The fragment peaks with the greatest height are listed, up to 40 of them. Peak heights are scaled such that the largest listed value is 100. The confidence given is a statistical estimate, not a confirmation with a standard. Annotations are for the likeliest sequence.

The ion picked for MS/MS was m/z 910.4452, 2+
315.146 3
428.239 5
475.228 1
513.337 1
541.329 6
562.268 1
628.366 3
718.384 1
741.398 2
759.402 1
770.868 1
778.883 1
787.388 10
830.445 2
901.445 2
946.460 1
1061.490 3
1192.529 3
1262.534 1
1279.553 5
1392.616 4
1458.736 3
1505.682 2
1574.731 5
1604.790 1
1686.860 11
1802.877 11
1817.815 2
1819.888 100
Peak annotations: 946.460 is y8, 1061.490 is y9 +D, 1192.529 is y10 +M, 1279.553 is y11 +S, 1392.616 is y12 +L, 1604.790 is y14 +VI, 541.329 is b5, 628.366 is b6 +S, 759.402 is b7 +M, 1458.736 is b13, 787.388 is b14 2+ +D, 1686.860 is b15 +L, 1262.534 is y11-NH3, 741.398 is b7-H2O, 778.883 is b14-NH3 2+, 513.337 is a5, 901.445 is precursor-H2O 2+, 1819.888 is precursor
Interpretation: TNVILSMDNSRNLDLD, 60%; or TNVILSMDNNRSLDLD, 30%
Neutral mass: 1818.876 Da

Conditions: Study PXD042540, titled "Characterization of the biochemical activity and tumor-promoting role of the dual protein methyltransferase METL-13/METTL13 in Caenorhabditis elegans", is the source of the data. The analysed material came from Caenorhabditis elegans. Mixed-stage worm extracts; EEF-1A enriched on strong cation exchange spin columns, gel band (~50 kDa) excised, in-gel chymotrypsin or Glu-C digestion, C18 desalting; nanoLC-MS/MS on Q Exactive or timsTOF Pro. Digestion protease: Glu-C.